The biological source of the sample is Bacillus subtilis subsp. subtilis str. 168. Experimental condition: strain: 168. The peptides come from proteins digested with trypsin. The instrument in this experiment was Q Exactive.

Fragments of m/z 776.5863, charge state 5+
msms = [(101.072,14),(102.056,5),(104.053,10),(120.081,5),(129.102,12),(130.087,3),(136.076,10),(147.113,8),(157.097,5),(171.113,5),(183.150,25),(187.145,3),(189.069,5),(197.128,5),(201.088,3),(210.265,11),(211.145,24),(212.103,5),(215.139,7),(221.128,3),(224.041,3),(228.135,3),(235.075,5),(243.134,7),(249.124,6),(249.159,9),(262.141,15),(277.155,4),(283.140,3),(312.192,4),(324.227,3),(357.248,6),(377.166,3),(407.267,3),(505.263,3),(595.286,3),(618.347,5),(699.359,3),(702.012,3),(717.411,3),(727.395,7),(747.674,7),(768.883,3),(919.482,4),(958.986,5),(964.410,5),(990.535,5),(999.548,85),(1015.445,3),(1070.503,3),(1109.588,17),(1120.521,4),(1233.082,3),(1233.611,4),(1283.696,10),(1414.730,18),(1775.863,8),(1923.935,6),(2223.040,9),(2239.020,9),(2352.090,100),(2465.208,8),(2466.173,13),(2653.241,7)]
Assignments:
ion	m/z
imm. Q	101.072
imm. E	102.056
imm. M	104.053
imm. F	120.081
y1-H2O	129.102
y1-NH3	130.087
y1	147.113
internal VG	157.097
internal IG	171.113
a2	183.150
internal IT-CO	187.145
internal MG	189.069
internal IT-H2O	197.128
b2	211.145
internal PN	212.103
internal IT	215.139
internal TF-CO	221.128
internal NI	228.135
internal EI	243.134
internal TF	249.124
y2	262.141
internal PNA	283.140
internal PIT	312.192
b3	324.227
y3	377.166
b4-H2O	407.267
y4	505.263
y5	618.347
y13-NH3^2+	699.359
y6	717.411
y9	999.548
y10-H2O	1109.588
b22^2+	1233.082
y12	1283.696
y13	1414.730
b20	2223.040
b21	2352.090
b22	2465.208
b24	2653.241
First choice: LPITFVGPMENHDRSDNIGEEIMGVQPNAVLKDDK
Confidence: 90%
Chemical formula: C167H268N46O56S2
Precursor error: -0.7 ppm
Share of listed intensity explained: 76%
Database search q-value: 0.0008
From protein: Uncharacterized protein YtoQ (ytoQ, O34305)
Taxon: Bacillus subtilis